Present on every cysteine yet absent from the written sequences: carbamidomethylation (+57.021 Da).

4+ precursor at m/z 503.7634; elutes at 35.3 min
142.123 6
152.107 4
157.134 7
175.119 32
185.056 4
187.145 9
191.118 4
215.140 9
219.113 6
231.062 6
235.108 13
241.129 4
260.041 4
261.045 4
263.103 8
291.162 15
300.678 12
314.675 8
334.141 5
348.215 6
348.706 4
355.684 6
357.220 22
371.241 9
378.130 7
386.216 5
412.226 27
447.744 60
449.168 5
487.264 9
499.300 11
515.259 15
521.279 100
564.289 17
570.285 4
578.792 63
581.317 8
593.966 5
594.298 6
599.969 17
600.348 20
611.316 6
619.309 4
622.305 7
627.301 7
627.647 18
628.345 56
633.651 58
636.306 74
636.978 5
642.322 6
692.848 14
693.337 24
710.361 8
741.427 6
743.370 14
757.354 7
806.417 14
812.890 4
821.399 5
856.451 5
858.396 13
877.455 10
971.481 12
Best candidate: LTRQELDDFALESYRR
Estimated confidence: secure
Modified residues: none
Formula: C87H138N26O29
Calculated mass: 2011.0123 Da
Matched intensity: 82%
Bond coverage: 13 of 15
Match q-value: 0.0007
Protein: Acetyl-CoA acetyltransferase (atoB, A0A0S4KN93)
Residues: 175-190
Precursor neutral mass: 2011.024 Da
Peak identities:
142.123 6 ?
152.107 4 ?
157.134 7 ?
175.119 32 y1
185.056 4 ?
187.145 9 a2
191.118 4 internal FA-CO
215.140 9 b2
219.113 6 internal FA
231.062 6 internal DD
235.108 13 internal DF-CO
241.129 4 ?
260.041 4 ?
261.045 4 ?
263.103 8 internal DF
291.162 15 y4++
300.678 12 ?
314.675 8 b5++
334.141 5 internal DFA
348.215 6 ?
348.706 4 ?
355.684 6 y5++
357.220 22 ?
371.241 9 b3
378.130 7 internal DDF
386.216 5 internal TRQ
412.226 27 y6++
447.744 60 y7++
449.168 5 internal DDFA
487.264 9 ?
499.300 11 b4
515.259 15 internal TRQE
521.279 100 y8++
564.289 17 y4-NH3
570.285 4 y9-NH3++
578.792 63 y9++
581.317 8 y4
593.966 5 ?
594.298 6 ?
599.969 17 y14+++
600.348 20 a5
611.316 6 b5-NH3
619.309 4 ?
622.305 7 ?
627.301 7 y10-H2O++
627.647 18 ?
628.345 56 b5
633.651 58 y15+++
636.306 74 y10++
636.978 5 ?
642.322 6 ?
692.848 14 y11++
693.337 24 y5-NH3
710.361 8 y5
741.427 6 b6
743.370 14 ?
757.354 7 ?
806.417 14 y6-NH3
812.890 4 y13-NH3++
821.399 5 y13++
856.451 5 b7
858.396 13 ?
877.455 10 y7-NH3
971.481 12 b8

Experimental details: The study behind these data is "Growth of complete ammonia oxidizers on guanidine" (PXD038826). The biological material was derived from Candidatus Nitrospira inopinata. Digestion was done with trypsin. Spectra from Q Exactive HF, fragmentation method HCD.